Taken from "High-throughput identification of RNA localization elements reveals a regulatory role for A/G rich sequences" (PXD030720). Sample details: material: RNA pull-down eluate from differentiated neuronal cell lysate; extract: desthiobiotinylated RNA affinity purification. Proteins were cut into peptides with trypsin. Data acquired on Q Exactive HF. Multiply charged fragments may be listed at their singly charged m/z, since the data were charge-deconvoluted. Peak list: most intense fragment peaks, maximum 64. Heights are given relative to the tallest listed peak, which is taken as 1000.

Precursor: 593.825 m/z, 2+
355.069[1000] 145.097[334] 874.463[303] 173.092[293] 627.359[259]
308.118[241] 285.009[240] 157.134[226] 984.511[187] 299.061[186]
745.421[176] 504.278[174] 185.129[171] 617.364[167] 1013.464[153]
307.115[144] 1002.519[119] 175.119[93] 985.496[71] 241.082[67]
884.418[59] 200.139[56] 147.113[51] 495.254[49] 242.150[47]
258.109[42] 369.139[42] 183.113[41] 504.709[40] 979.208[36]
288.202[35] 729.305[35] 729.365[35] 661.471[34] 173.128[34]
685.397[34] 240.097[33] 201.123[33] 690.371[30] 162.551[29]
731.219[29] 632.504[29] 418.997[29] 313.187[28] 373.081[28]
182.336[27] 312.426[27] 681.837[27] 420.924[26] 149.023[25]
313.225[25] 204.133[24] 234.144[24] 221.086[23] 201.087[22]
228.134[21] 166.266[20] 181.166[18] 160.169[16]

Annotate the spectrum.
175.119: y1 +R
288.202: y2 +I
504.278: y4 +SE
617.364: y5 +L
745.421: y6 +Q
874.463: y7 +E
1002.519: y8 +Q
185.129: b2 +AL
313.187: b3 +Q
984.511: y8-H2O
985.496: y8-NH3
157.134: a2

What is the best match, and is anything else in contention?
ALQEQLSEIR
Conf.: 99%

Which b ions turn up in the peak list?
b2 and b3.